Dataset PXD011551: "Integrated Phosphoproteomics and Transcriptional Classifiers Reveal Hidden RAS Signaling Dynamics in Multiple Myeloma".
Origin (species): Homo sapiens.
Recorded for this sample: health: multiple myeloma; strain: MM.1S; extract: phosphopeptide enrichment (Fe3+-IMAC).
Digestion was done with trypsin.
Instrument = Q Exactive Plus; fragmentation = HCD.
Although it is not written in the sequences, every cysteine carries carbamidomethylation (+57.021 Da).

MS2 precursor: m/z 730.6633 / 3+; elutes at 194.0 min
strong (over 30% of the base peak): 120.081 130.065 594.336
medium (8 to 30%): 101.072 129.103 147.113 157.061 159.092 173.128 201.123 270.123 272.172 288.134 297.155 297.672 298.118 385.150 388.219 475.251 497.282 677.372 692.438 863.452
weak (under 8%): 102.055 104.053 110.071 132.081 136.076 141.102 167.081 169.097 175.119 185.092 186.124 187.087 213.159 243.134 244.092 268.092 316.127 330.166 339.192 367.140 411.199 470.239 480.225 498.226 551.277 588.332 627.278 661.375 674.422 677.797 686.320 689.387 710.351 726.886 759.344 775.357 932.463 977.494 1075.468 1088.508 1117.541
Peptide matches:
  EWSLESSPAQNWT[Phospho]PPQPR (prob. 0.99)
Modifications: phosphorylation on T13
Formula: C94H137N26O33P
Error: +4.6 ppm
Share of listed intensity explained: 58%
Protein: ADP-ribosylation factor GTPase-activating protein 1 (ARFGAP1, Q8N6T3)
Protein positions: 123-140
Residues whose order the peaks leave open: E1-W2, S3-S7, P8-Q10, N11-W12, P15-Q16
Peak identities: 101.07 (immonium Q), 102.06 (a1), 141.10 (int(PA-CO)), 159.09 (immonium W), 167.08 (int(SP-H2O)), 169.10 (int(PA)), 173.13 (int(SL-CO)), 175.12 (y1), 185.09 (int(SP)), 201.12 (int(SL)), 243.13 (int(LE)), 272.17 (y2), 288.13 (a2), 297.16 (int(PAQ)), 297.67 (y5²⁺), 298.12 (b2-H2O), 316.13 (b2), 330.17 (int(SLE)), 339.19 (y6-H3PO4²⁺), 385.15 (b3-H2O), 411.20 (int(PAQN)), 497.28 (y4), 594.34 (y5), 627.28 (b5-H2O), 677.37 (y6-H3PO4), 677.80 (y11-NH3²⁺), 686.32 (y11²⁺), 775.36 (y6), 863.45 (y7-H3PO4), 977.49 (y8-H3PO4), 1075.47 (y8)